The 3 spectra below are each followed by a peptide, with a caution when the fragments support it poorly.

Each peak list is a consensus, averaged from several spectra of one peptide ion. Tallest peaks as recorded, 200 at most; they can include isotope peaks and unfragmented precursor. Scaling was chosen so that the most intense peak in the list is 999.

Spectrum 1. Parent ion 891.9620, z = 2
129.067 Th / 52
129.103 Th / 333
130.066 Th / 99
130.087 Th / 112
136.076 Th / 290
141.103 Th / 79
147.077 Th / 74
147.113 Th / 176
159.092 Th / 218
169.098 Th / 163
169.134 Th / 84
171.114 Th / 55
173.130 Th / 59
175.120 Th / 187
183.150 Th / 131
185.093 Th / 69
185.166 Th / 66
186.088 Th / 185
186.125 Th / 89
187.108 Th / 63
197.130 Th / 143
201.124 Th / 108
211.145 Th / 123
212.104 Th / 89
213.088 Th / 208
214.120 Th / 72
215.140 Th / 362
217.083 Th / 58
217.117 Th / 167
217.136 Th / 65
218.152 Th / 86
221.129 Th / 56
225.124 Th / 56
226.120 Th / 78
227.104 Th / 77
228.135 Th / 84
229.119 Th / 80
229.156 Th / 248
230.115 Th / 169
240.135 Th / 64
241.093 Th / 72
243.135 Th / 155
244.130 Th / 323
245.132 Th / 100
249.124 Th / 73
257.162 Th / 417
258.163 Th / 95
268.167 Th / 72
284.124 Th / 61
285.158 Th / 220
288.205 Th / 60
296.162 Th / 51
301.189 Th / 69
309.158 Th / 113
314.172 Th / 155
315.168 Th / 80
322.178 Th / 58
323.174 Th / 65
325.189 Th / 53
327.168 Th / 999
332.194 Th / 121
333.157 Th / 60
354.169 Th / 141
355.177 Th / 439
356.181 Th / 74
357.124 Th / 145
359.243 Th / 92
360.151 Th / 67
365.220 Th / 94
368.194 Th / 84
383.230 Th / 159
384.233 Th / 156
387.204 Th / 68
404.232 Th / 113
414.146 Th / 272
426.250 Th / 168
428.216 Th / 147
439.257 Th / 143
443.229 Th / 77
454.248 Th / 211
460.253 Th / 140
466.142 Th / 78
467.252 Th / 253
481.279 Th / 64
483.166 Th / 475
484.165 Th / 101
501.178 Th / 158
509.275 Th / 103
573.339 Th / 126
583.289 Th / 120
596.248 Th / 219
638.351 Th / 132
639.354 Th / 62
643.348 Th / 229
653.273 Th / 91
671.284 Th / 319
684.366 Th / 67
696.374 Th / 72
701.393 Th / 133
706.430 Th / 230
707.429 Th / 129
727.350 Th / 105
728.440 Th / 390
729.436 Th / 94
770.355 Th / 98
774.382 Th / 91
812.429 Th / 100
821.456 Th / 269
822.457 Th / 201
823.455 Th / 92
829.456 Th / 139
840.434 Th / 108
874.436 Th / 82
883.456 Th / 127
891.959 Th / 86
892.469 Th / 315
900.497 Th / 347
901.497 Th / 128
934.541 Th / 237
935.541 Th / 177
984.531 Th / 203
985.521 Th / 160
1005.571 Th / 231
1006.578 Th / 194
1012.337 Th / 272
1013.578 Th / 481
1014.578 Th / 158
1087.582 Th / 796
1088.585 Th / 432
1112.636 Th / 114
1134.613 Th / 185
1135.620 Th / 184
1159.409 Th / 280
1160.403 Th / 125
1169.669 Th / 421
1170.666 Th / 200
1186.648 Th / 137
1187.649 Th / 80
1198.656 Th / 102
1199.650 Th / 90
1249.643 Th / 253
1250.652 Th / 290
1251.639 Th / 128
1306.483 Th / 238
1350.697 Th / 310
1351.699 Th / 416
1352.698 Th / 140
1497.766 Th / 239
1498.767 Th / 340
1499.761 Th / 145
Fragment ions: 1013.578 -> y9; 483.166 -> b5-H2O; 1169.669 -> y11; 900.497 -> y8; 129.103 -> y1-H2O; 671.284 -> b7; 414.146 -> b4; 596.248 -> b6-H2O; 1170.666 -> y11 isotope; 147.113 -> y1; 1014.578 -> y9 isotope; 501.178 -> b5; 357.124 -> b3; 460.253 -> y4; 829.456 -> y7; 701.393 -> y6; 901.497 -> y8 isotope; 573.339 -> y5; 332.194 -> y3; 130.087 -> y1-NH3; 201.124 -> y2-NH3; 484.165 -> b5-H2O isotope; 812.429 -> y7-NH3; 770.355 -> b8; 653.273 -> b7-H2O; 218.152 -> y2; 891.959 -> precursor 2+; 315.168 -> y3-NH3; 443.229 -> y4-NH3; 684.366 -> y6-NH3
Call: E(pyro)MNGSLGVLAQQLQNAK
Posterior probability: 0.99

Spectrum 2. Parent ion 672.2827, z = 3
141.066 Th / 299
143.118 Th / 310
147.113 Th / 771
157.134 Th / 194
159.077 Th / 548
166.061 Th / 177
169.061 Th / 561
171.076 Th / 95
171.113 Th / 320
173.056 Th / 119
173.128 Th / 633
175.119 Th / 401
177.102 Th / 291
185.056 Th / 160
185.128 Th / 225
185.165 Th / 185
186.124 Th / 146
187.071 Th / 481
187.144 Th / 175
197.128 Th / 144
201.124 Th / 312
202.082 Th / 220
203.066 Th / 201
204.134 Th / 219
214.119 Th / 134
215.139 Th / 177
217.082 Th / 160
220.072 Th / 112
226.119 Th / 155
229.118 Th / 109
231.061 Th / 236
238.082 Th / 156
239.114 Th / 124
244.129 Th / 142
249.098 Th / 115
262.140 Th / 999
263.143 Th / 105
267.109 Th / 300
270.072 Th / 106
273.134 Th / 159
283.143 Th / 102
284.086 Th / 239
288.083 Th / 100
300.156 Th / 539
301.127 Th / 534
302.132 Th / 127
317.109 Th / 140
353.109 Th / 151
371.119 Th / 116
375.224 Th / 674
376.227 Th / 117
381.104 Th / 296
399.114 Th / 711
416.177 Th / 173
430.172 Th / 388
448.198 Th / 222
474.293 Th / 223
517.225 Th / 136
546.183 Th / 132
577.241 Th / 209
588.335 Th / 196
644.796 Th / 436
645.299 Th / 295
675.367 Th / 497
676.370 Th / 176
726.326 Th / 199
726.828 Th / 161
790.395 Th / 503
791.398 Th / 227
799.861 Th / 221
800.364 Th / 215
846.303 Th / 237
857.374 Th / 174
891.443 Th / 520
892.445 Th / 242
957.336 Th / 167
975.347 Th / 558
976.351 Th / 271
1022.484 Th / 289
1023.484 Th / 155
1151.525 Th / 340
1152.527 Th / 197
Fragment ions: 262.140 -> y2; 147.113 -> y1; 399.114 -> b4-H2O; 375.224 -> y3; 169.061 -> b2-H2O; 975.347 -> b8-H2O; 159.077 -> a2; 301.127 -> int YH; 891.443 -> y8; 790.395 -> y7; 675.367 -> y6; 187.071 -> b2; 644.796 -> y11 2+; 430.172 -> int YHE; 1151.525 -> y10; 201.124 -> int ID-CO; 267.109 -> int HE; 645.299 -> y11 2+ isotope; 1022.484 -> y9; 976.351 -> b8-H2O isotope; 892.445 -> y8 isotope; 284.086 -> b3-H2O; 846.303 -> b7-H2O; 231.061 -> int N(deam)D; 791.398 -> y7 isotope; 474.293 -> y4; 448.198 -> int FYH; 799.861 -> y13 2+; 202.082 -> int SN; 800.364 -> y13 2+ isotope; 577.241 -> int FYHE; 203.066 -> int DS; 726.326 -> y12 2+; 1152.527 -> y10 isotope; 588.335 -> y5; 676.370 -> y6 isotope; 857.374 -> y14 2+; 416.177 -> int DSNV; 726.828 -> y12 2+ isotope; 185.056 -> int DS-H2O; 217.082 -> int TD; 273.134 -> int YH-CO; 1023.484 -> y9 isotope; 186.124 -> int NV-CO; 244.129 -> y2-H2O; 317.109 -> int DSN; 214.119 -> int NV; 546.183 -> b5-H2O; 302.132 -> int YH isotope; 239.114 -> int HE-CO; 173.056 -> int GN(deam); 376.227 -> y3 isotope; 249.098 -> int HE-H2O; 229.118 -> int ID; 263.143 -> y2 isotope; 288.083 -> int GN(deam)D
Call: EGN(deam)DFYHEMTDSNVIDK
Posterior probability: 0.99

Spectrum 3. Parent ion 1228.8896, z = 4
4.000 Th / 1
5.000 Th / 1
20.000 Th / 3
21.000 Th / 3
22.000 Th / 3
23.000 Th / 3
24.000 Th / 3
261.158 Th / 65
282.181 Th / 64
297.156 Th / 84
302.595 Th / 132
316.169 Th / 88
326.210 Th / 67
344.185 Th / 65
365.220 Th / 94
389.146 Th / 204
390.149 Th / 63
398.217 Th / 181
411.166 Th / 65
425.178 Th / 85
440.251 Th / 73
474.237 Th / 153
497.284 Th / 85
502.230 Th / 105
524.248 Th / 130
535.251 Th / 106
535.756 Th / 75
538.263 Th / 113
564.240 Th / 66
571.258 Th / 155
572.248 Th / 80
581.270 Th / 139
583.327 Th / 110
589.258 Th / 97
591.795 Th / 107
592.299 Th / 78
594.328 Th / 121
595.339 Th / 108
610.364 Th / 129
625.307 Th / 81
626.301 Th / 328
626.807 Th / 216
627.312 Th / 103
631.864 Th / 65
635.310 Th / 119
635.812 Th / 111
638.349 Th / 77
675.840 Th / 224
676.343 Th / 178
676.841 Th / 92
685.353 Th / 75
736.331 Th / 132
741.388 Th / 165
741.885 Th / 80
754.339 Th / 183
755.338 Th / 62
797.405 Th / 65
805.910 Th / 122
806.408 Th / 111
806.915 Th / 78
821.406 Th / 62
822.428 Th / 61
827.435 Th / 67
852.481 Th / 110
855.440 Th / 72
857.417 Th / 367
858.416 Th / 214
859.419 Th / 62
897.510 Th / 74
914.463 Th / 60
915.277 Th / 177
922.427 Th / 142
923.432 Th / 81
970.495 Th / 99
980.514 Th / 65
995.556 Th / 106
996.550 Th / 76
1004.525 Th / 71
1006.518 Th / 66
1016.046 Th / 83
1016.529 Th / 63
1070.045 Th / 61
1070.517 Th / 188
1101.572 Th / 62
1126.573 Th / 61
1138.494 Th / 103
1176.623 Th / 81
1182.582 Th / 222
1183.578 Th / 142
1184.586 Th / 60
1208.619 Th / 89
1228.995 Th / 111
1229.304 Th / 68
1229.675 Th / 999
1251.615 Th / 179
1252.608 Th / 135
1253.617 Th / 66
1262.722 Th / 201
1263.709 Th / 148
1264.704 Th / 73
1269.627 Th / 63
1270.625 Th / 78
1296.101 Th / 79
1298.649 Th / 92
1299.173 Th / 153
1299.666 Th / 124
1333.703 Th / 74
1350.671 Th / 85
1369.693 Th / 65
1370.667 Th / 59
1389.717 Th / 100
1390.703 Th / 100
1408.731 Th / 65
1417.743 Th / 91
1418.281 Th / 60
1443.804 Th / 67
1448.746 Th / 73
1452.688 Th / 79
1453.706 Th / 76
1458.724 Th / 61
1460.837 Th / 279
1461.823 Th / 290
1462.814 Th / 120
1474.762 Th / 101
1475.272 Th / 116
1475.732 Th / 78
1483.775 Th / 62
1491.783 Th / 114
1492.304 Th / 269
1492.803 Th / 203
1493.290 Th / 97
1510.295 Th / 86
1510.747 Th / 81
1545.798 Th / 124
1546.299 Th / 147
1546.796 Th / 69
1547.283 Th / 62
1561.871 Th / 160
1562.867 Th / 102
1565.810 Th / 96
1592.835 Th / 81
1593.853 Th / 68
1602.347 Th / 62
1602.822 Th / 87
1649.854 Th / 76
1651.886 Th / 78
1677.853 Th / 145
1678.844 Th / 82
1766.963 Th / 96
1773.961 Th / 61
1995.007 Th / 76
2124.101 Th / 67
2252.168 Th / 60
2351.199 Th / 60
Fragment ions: 626.301 -> b12-H2O 2+; 1461.823 -> y14 isotope; 1460.837 -> y14; 675.840 -> b13-H2O 2+; 1182.582 -> b11; 626.807 -> b12-H2O 2+ isotope; 1262.722 -> y12; 754.339 -> b7; 398.217 -> y3; 1251.615 -> b12-H2O; 676.343 -> b13-H2O 2+ isotope; 741.388 -> b14 2+; 1561.871 -> y15; 1263.709 -> y12 isotope; 1546.299 -> y30 2+ isotope; 1183.578 -> b11 isotope; 922.427 -> b9; 1252.608 -> b12-H2O isotope; 736.331 -> b7-H2O; 610.364 -> y5; 1545.798 -> y30 2+; 805.910 -> b15 2+; 1462.814 -> y14 2nd isotope; 635.310 -> b12 2+; 1475.272 -> y28 2+ isotope; 538.263 -> b5; 806.408 -> b15 2+ isotope; 635.812 -> b12 2+ isotope; 583.327 -> y11 2+; 591.795 -> b11 2+; 535.251 -> b10 2+; 995.556 -> y9; 627.312 -> b12-H2O 2+ 2nd isotope; 1562.867 -> y15 isotope; 1474.762 -> y28 2+; 1565.810 -> b30-NH3 2+; 676.841 -> b13-H2O 2+ 2nd isotope; 1417.743 -> y27 2+; 316.169 -> int PAF; 1602.822 -> b31 2+; 1510.295 -> y29 2+; 425.178 -> b4; 497.284 -> y4; 1350.671 -> b13-H2O; 923.432 -> b9 isotope; 625.307 -> b6; 741.885 -> b14 2+ isotope; 806.915 -> b15 2+ 2nd isotope; 1651.886 -> y32 2+; 592.299 -> b11 2+ isotope; 1270.625 -> b12 isotope; 1995.007 -> y19; 996.550 -> y9 isotope; 535.756 -> b10 2+ isotope; 1264.704 -> y12 2nd isotope; 855.440 -> b16 2+; 1546.796 -> y30 2+ 2nd isotope; 1443.804 -> y14-NH3; 2124.101 -> y20; 1253.617 -> b12-H2O 2nd isotope; 261.158 -> y2; 631.864 -> y12 2+; 1408.731 -> y27-H2O 2+; 1269.627 -> b12; 755.338 -> b7 isotope; 1101.572 -> y32 3+; 1602.347 -> y31 2+; 1547.283 -> y30 2+ 3rd isotope; 1126.573 -> y21 2+; 2351.199 -> y22; 1184.586 -> b11 2nd isotope; 2252.168 -> y21
Call: DTHALSEPAFISVLEVLAANGVDVIVQENN(deam)GFTPTPAVSNAILVHNK
Posterior probability: 0.60
Close rivals: DTHALSEPAFISVLEVLAAN(deam)GVDVIVQENNGFTPTPAVSNAILVHNK - 0.20; DTHALSEPAFISVLEVLAANGVDVIVQEN(deam)NGFTPTPAVSNAILVHNK - 0.15
The site of the modification is ambiguous.

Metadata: The sample was taken from Escherichia coli. Ion dissociation was performed by HCD.